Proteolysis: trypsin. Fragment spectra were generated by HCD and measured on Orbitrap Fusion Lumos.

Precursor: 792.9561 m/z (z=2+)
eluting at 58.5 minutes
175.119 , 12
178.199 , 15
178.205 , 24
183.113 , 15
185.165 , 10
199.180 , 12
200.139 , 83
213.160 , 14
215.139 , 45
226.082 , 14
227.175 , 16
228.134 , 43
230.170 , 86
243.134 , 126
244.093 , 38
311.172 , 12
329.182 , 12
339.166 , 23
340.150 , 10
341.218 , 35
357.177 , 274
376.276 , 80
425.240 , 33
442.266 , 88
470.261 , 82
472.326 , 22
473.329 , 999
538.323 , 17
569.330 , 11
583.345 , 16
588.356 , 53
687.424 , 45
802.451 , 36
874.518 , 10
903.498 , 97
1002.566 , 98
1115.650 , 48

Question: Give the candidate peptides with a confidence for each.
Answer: LENIIVTDVDPK[+229.1629]
Certainty: 99%
Runners-up: nothing close

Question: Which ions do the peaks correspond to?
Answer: 185.165: IV-CO internal; 199.180: II-CO internal; 200.139: NI-CO internal; 213.160: IV internal; 215.139: a2; 226.082: EN-H2O internal; 227.175: II internal; 228.134: NI internal; 230.170: intact tag; 243.134: b2; 244.093: EN internal; 329.182: a3; 339.166: b3-H2O; 340.150: b3-NH3; 341.218: NII internal; 357.177: b3; 376.276: y1; 442.266: a4; 470.261: b4; 473.329: y2; 583.345: b5; 588.356: y3; 687.424: y4; 802.451: y5; 903.498: y6; 1002.566: y7; 1115.650: y8

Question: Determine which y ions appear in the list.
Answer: y1, y2, y3, y4, y5, y6, y7 and y8.

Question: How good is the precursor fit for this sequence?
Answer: Error +0.2 ppm vs. calculated m/z 792.9559.